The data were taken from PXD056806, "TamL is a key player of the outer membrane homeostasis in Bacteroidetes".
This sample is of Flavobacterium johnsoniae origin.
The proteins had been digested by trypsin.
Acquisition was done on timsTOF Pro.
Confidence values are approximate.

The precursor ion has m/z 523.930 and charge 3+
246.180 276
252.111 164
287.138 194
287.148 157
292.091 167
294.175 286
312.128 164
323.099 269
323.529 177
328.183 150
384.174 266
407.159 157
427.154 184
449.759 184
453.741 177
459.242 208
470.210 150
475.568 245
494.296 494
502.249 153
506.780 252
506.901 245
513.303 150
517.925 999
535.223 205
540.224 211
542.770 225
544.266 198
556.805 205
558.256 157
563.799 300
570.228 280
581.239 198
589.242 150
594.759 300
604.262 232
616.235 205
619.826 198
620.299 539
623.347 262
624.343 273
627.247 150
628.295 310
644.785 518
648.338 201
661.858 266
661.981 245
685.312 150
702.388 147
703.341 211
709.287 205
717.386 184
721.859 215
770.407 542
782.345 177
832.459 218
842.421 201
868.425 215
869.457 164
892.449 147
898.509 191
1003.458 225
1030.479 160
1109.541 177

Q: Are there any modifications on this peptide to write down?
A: Nope.

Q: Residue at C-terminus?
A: K, that is, lysine.

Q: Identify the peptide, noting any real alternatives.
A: QWENNKFEFTVK
Posterior probability: 0.99

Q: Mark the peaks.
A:
  246.180 y2
  494.296 y4
  623.347 y5
  770.407 y6
  898.509 y7
  449.759 y7(2+)
  506.780 y8(2+)
  563.799 y9(2+)
  1109.541 y9-NH3
  427.154 b3-NH3
  540.224 b4-H2O
  782.345 b6-H2O
  703.341 b11-H2O(2+)
  287.148 a2
  517.925 parent-H2O(3+)

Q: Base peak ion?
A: That peak, m/z 517.925, is parent-H2O(3+): the whole peptide after loss of water.

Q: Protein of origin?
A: Lipocalin-like domain-containing protein (SAMN05444388_102465, A0A1M5JC09), residues 105 to 116.